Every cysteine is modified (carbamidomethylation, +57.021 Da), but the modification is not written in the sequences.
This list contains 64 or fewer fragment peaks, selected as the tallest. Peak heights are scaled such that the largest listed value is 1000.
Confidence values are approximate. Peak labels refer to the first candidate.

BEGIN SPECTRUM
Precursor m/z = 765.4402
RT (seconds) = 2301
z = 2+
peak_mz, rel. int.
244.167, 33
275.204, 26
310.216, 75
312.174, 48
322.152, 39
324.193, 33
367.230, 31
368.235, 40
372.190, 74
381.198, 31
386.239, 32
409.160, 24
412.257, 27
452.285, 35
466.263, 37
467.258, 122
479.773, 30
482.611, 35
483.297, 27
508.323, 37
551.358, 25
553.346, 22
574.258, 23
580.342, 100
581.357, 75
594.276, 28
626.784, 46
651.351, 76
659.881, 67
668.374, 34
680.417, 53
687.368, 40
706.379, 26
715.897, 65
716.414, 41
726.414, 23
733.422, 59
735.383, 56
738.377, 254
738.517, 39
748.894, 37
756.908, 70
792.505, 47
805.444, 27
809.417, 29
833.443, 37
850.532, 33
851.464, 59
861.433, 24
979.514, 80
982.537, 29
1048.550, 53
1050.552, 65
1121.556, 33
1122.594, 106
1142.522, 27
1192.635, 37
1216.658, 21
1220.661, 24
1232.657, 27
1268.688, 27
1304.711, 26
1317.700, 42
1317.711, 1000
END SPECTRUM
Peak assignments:
- b3, 310.216
- y4, 466.263
- PVAAQ internal, 467.258
- b6, 551.358
- PVAAQL internal, 580.342
- y6, 651.351
- y14²⁺, 715.897
- y7, 738.377
- b8, 792.505
- y8-H2O, 833.443
- y8, 851.464
- y9, 979.514
- y10, 1050.552
- y12, 1220.661
- y13, 1317.711
Top candidate: VLPVAAQLSGQYGVK, almost certain, 99%
Precursor error: +3.0 ppm | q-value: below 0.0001 | Protein match: Malate dehydrogenase (mdh, Q57AX1) | Position in protein: 253-267 | Organism: Brucella abortus | Observed mass: 1528.866 Da | Order not fixed by the main ion series: V4-A5, G10-Q11, Y12-K15

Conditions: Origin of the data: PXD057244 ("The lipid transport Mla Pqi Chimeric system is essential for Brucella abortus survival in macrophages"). The sample derives from Brucella abortus. Recorded for this sample: material: cell lysate; extract: Strep-tag affinity pull-down of MpcA (MagStrep XT beads). The proteins had been digested by trypsin. Instrument for these spectra: timsTOF Pro.